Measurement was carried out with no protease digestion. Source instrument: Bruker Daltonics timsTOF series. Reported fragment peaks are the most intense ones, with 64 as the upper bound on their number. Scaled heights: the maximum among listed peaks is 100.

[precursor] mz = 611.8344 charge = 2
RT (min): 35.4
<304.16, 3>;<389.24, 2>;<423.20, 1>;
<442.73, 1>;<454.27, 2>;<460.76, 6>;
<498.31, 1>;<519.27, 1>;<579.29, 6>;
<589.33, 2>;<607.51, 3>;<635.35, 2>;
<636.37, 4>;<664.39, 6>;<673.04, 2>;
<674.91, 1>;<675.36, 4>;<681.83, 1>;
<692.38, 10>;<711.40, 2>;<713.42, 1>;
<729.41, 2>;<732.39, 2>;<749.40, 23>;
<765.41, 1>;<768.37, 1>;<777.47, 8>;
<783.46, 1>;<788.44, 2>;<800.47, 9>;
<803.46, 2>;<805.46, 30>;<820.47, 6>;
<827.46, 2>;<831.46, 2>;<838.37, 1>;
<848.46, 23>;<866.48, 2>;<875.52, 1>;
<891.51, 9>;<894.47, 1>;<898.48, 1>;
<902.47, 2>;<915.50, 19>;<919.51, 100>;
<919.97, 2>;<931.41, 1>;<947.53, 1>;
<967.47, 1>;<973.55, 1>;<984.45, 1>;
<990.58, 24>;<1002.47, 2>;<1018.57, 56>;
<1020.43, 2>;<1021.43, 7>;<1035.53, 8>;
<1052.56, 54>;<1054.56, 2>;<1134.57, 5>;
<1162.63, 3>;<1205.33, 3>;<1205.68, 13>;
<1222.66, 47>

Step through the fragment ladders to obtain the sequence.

The precursor at m/z 611.8344 with charge 2+ has a neutral mass of 1221.654 Da.

y series | from C-terminus | start H2O + H+ (19.018):
y2 304.16: +285.14 = a gap consistent with E + R, or V + W
y ion 800.47: +496.31 = an open gap
y ion 915.50: +115.03 = D
y ion 1052.56: +137.06 = H
From the end of the y ladder to the whole peptide (MH+): 170.10 = a gap consistent with A + V, or G + L/I

The b-ion series, read from the N-terminus, with a start of 1.007 (one proton):
b ion 423.20: +422.19 = an open gap
b ion 579.29: +156.09 = R
b ion 692.38: +113.09 = L/I
b ion 805.46: +113.08 = L/I
b ion 919.51: +114.05 = N
b ion 1018.57: +99.06 = V
From the end of the b ladder to the whole peptide (MH+, less water): 186.08 = W

Reading, N- to C-terminus: {170.10}HDRLLNVW (unresolved stretches are given as masses). Mass does not tell L from I, so L stands for either.

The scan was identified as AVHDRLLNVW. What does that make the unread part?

170.10: AV, 170.106 by calculation
Calculated mass 1221.662 Da; observed 1221.654 Da.

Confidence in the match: very strong, 99%
Labelled peaks:
304.16 → y2
800.47 → y6
915.50 → y7
1052.56 → y8
423.20 → b4
579.29 → b5
692.38 → b6
805.46 → b7
919.51 → b8
1018.57 → b9
898.48 → y7-NH3
1035.53 → y8-NH3
788.44 → b7-NH3
902.47 → b8-NH3
664.39 → a6
777.47 → a7
891.51 → a8
990.58 → a9
1222.66 → p